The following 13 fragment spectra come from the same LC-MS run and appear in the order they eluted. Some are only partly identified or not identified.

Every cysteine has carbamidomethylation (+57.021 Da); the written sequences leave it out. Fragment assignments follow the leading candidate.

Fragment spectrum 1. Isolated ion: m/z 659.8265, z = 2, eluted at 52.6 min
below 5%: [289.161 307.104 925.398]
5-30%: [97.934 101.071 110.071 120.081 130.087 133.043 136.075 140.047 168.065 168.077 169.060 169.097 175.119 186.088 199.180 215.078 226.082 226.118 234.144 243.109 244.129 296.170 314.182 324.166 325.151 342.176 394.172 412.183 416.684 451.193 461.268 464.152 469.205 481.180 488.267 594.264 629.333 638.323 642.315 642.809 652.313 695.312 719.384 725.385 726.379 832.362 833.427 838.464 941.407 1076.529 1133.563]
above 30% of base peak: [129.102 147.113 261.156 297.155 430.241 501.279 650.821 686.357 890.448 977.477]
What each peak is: {"y1": 147.113, "y2": 261.156, "y4": 461.268, "y6": 725.385, "y7": 838.464, "y8 2+": 488.267, "b2": 215.078, "b4": 481.180, "b5": 594.264, "b6": 695.312, "y1-H2O": 129.102, "y1-NH3": 130.087, "y2-NH3": 244.129, "b4-NH3": 464.152, "b8-H2O": 941.407, "parent-H2O 2+": 650.821, "Imm-H": 110.071, "Imm-Y": 136.075}
Proposed peptide: [Carbamyl]-GNEHITYTVNK (favoured, 75%)

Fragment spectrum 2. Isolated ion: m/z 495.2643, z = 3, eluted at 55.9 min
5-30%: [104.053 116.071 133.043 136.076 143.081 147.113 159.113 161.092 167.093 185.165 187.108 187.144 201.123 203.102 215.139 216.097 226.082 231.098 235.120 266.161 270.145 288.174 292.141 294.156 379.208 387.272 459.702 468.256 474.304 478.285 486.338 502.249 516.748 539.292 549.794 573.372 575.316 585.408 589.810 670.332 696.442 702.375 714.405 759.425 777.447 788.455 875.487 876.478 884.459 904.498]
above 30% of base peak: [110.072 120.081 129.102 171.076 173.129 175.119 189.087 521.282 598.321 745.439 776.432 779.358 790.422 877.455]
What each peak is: {"y1": 175.119, "y3": 379.208, "y7": 776.432, "y8": 904.498, "y9 2+": 521.282, "y10 2+": 549.794, "y11 2+": 598.321, "b2": 189.087, "y11-NH3 2+": 589.810, "b2-H2O": 171.076, "b3-H2O": 270.145, "a2": 161.092, "int. PGH": 292.141, "Imm-H": 110.072, "Imm-F": 120.081}
Proposed peptide: STVPGHQGQLVFGR picked at isotope +1 (secure, 99%)

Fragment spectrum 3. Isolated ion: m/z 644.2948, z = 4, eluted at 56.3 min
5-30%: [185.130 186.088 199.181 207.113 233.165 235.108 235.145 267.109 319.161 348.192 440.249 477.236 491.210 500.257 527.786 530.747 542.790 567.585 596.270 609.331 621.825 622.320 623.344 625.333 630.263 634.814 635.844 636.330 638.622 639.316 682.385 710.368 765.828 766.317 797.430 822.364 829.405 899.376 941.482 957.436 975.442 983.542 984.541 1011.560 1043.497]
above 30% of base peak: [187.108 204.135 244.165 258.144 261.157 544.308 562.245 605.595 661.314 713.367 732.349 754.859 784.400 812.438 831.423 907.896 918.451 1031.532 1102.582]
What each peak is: -
Proposed peptide: no confident match

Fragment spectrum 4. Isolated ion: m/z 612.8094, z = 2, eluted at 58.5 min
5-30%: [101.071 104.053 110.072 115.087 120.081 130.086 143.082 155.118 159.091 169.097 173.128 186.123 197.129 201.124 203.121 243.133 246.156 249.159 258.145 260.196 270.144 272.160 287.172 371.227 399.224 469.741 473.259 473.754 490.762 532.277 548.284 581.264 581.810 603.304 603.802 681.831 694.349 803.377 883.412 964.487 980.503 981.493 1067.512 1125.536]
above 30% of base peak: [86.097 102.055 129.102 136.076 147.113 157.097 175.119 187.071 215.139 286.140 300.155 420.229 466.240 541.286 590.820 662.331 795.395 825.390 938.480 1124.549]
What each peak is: {"y1": 147.113, "y2": 260.196, "y3": 420.229, "y4": 548.284, "y5": 662.331, "y6": 825.390, "y7": 938.480, "y7 2+": 469.741, "y8": 1067.512, "y9": 1124.549, "b2": 157.097, "b3": 286.140, "b4": 399.224, "y1-NH3": 130.086, "a2": 129.102, "a3": 258.145, "a4": 371.227, "parent-H2O 2+": 603.304, "parent-NH3 2+": 603.802, "int. GE": 187.071, "int. EL-CO": 215.139, "int. EL": 243.133, "int. GEL": 300.155, "Imm-L/I": 86.097, "Imm-Q": 101.071, "Imm-E": 102.055, "Imm-Y": 136.076}
Proposed peptide: VGELYNQCIK picked at isotope +1 (secure, 99%)

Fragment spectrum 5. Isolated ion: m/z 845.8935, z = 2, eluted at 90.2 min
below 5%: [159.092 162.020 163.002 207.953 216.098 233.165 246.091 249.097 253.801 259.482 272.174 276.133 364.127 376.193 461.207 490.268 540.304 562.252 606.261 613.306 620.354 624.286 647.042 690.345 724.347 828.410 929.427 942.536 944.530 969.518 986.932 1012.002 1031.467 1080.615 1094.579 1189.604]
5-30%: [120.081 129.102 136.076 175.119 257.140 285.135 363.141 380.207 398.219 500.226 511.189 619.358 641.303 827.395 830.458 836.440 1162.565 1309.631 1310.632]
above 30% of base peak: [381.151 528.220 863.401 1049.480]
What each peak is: {"y1": 175.119, "y3": 376.193, "y5": 562.252, "y8": 863.401, "y9": 1049.480, "y10": 1162.565, "y11": 1309.631, "b3": 381.151, "b4": 528.220, "b5": 641.303, "y9-H2O": 1031.467, "b3-H2O": 363.141, "b3-NH3": 364.127, "b4-NH3": 511.189, "a2": 216.098, "a4": 500.226, "a5": 613.306, "int. HF-CO": 257.140, "int. HF": 285.135, "int. HFL": 398.219, "Imm-F": 120.081, "Imm-W": 159.092, "y11 iso1": 1310.632}
Proposed peptide: NEHFLWPGFGENSR picked at isotope +1 (secure, 99%)

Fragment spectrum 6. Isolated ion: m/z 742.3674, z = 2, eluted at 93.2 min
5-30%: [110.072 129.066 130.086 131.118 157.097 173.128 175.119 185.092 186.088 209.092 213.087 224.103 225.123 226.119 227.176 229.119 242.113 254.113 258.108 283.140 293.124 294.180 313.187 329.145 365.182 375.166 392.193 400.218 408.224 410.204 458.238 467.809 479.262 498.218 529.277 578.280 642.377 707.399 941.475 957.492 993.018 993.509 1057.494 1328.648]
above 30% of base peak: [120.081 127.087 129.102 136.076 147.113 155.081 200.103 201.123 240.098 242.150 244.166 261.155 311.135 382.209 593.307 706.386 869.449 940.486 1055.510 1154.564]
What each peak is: {"y1": 147.113, "y2": 261.155, "y3": 408.224, "y4": 479.262, "y5": 593.307, "y6": 706.386, "y7": 869.449, "y8": 940.486, "y9": 1055.510, "y12": 1328.648, "b2": 155.081, "b3": 242.113, "b4": 329.145, "y1-H2O": 129.102, "y1-NH3": 130.086, "b3-H2O": 224.103, "b4-H2O": 311.135, "b5-H2O": 410.204, "b11-H2O": 1057.494, "a2": 127.087, "int. PS-CO": 157.097, "int. PS": 185.092, "int. NA": 186.088, "Imm-F": 120.081, "Imm-Y": 136.076}
Proposed peptide: GPSSVDAYINAFNK picked at isotope +1 (secure, 99%)

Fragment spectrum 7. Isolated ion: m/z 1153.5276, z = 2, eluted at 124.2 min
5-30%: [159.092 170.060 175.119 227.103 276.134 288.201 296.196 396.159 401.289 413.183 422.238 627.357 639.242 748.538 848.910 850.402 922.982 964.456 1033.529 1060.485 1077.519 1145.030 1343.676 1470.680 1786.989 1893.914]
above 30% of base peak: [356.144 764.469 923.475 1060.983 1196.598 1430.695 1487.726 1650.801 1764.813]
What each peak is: {"y1": 175.119, "y2": 288.201, "y3": 401.289, "y6": 764.469, "y9": 1033.529, "y10": 1196.598, "y11": 1343.676, "y12": 1430.695, "y13": 1487.726, "y14": 1650.801, "y15": 1764.813, "y18 2+": 1060.485, "b3": 413.183, "y13-NH3": 1470.680, "b5-NH3": 639.242, "parent-NH3 2+": 1145.030, "int. PE": 227.103, "int. PEE": 356.144, "Imm-W": 159.092, "y18 2+ iso1": 1060.983}
Proposed peptide: WPEENYGSFYN[Ammonia-loss]GDSYIILR (favoured, 70%)

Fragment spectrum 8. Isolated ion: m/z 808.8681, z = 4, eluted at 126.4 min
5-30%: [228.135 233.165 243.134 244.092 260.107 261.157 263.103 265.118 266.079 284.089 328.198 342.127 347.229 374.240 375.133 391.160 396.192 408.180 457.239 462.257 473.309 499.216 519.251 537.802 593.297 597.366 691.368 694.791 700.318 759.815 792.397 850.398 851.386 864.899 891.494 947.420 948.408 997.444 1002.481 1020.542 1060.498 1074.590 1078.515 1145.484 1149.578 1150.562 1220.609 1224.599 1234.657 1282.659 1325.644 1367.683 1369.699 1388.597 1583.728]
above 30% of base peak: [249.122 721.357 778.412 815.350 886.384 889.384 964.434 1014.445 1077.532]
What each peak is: {"y3": 347.229, "y4": 462.257, "y5": 593.297, "y6": 721.357, "y7": 850.398, "y8": 964.434, "y9": 1077.532, "y10": 1224.599, "y11": 1325.644, "y13": 1583.728, "b3": 328.198, "b4": 457.239, "b6": 700.318, "b7": 815.350, "b7 2+": 408.180, "b8": 886.384, "b9": 1014.445, "b10": 1145.484, "b12": 1388.597, "b12 2+": 694.791, "b15 2+": 889.384, "y8-NH3": 947.420, "y9-NH3": 1060.498, "b9-NH3 2+": 499.216, "b13-NH3 2+": 759.815, "int. LN": 228.135, "int. IE": 243.134, "int. EN": 244.092, "int. TF": 249.122, "int. QM": 260.107, "int. DF": 263.103, "int. MQD": 375.133, "int. QDF": 391.160}
Proposed peptide: KAQEENDAQMQDFIEETFLNEQMDSIK picked at isotope +1 (secure, 99%)

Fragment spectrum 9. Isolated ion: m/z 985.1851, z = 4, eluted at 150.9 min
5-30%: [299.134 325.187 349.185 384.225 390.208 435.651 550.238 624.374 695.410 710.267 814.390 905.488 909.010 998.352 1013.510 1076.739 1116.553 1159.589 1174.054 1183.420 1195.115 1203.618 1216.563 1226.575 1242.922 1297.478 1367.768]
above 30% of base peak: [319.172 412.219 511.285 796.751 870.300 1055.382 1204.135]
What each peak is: {"y3": 319.172, "y4": 390.208, "y5": 550.238, "y6": 710.267, "y7": 870.300, "y7 2+": 435.651, "y8": 998.352, "y9": 1055.382, "y10": 1183.420, "y11": 1297.478, "b3": 299.134, "b4": 412.219, "b5": 511.285, "b6": 624.374, "b7": 695.410, "b12": 1226.575, "a4": 384.225, "int. PNI": 325.187}
Proposed peptide: SPNIVLADSDVDFAVDMSHFALFFNQGQCCCAGSR picked at isotope +2 (probable, 85%); SPNIVLADSDVDFAVDMSHFALFFN[Deamidated]QGQCCCAGSR picked at isotope +1 (outside chance, 5%)

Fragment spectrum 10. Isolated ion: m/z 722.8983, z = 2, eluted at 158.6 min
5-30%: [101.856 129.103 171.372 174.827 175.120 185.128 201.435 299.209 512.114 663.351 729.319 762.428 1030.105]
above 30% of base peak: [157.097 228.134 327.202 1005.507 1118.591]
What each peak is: {"y1": 175.120, "y5": 663.351, "y6": 762.428, "y8": 1005.507, "y9": 1118.591, "b1": 157.097, "b2": 228.134, "b3": 327.202, "a1": 129.103, "a3": 299.209}
Proposed peptide: [Carbamyl]-IAVINEVNNFLR (probable, 90%)

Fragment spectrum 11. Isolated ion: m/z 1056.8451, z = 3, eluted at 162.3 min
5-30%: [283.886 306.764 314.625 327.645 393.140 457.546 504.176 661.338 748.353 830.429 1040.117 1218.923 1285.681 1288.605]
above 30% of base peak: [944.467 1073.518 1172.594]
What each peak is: {"y8": 830.429, "y9": 944.467, "y10": 1073.518, "y11": 1172.594, "y12": 1285.681, "b3": 393.140, "b6": 748.353, "int. MDQE": 504.176}
Proposed peptide: YNDIELVMDQEIYQQLVENGIDDALAR picked at isotope +1 (probable, 85%)

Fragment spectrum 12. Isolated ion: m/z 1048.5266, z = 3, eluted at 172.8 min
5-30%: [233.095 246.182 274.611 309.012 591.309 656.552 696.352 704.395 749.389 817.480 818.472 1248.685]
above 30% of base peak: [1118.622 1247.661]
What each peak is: {"y5": 591.309, "y6": 704.395, "y7": 817.480, "y10": 1118.622, "y11": 1247.661}
Proposed peptide: SIAEMGAYVNLLEYN[Deamidated]NIEGMILLSELSR (outside chance, 25%); SIAEMGAYVN[Deamidated]LLEYNNIEGMILLSELSR (outside chance, 20%); SIAEMGAYVNLLEYNN[Deamidated]IEGMILLSELSR (outside chance, 10%); SIAEMGAYVNLLEYNNIEGMILLSELSR picked at isotope +1 (outside chance, 5%)

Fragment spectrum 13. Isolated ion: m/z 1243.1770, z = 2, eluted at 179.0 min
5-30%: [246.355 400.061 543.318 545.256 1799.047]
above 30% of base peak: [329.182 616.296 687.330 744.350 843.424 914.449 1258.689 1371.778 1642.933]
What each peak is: {"y5": 543.318, "y12": 1258.689, "y13": 1371.778, "y16": 1642.933, "b3": 329.182, "b5": 545.256, "b6": 616.296, "b7": 687.330, "b8": 744.350, "b9": 843.424, "b10": 914.449}
Proposed peptide: [Carbamyl]-TAITDAAGVASLLTTAETVIVEAPK (uncertain, 40%)

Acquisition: The sample under study is from Nematostella vectensis. Protease for the digest: trypsin. Fragmentation was carried out by HCD, with Q Exactive as the instrument.